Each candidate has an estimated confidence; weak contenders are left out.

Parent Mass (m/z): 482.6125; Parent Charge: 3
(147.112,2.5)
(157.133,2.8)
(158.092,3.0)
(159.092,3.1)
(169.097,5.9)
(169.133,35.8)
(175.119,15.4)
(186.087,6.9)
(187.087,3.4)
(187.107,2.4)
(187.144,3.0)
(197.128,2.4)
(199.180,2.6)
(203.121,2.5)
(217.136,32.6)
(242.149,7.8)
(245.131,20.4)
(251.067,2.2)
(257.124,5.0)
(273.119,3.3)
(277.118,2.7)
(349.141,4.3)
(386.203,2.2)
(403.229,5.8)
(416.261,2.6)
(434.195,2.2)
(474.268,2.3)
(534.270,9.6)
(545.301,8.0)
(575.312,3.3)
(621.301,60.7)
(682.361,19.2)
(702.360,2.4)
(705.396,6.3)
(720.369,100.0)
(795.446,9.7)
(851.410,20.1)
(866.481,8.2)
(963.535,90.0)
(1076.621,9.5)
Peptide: [Carbamidomethyl]-AGALLPAIHEQLR
ID confidence: likely, 65%
Alternatives: other - long shot, 35%
Annotated peaks:
y1 +R: 175.119
y3 +QL: 416.261
y4 +E: 545.301
y5 +H: 682.361
y6 +I: 795.446
y7 +A: 866.481
y8 +P: 963.535
y9 +L: 1076.621
b2 +[Carbamidomethyl]-AG: 186.087
b3 +A: 257.124
a2: 158.092
GAL internal: 242.149

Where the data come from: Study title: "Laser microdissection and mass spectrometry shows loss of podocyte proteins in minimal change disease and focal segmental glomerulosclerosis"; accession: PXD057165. Sample species: Homo sapiens. Experimental condition: material: kidney glomeruli (laser-microdissected, FFPE biopsy); clinical group: membranous nephropathy. The sample was digested using trypsin. Data were collected on Q Exactive.